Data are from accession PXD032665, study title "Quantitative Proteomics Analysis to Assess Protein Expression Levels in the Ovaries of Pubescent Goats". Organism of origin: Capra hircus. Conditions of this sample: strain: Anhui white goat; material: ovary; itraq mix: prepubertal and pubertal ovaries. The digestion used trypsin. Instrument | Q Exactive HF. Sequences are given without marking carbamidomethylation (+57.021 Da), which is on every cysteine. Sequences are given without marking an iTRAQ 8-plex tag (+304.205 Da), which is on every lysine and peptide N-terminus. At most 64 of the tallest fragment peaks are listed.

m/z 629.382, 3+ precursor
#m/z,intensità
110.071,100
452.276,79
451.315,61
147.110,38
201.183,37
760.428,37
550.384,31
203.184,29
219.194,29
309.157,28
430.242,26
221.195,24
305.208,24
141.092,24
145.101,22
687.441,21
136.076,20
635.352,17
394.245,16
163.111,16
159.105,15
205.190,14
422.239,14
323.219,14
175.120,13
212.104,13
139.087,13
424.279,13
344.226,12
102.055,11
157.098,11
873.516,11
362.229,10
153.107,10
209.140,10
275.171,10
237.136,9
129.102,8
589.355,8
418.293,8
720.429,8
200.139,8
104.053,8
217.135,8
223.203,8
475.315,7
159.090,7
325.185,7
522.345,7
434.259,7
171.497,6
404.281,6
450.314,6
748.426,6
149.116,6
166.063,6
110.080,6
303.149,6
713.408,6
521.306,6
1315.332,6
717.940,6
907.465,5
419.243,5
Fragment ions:
Imm-H 110.07
internal PPN 309.16
internal PNI 325.19
y3++ 344.23
internal PPNI 422.24
a1+ 424.28
y1+ 451.32
b1+ 452.28
internal PPNIV 521.31
y2+ 550.38
internal PPNIVN 635.35
y3+ 687.44
y10++ 717.94
b4+ 760.43
b5+ 873.52
Sequence: FPPNIVNIHVK, 98%
Intensity explained: 41%; Cleavages seen: 6 of 10; Neutral mass: 1885.124 Da; Order taken from the database: P2-N4, V6-I8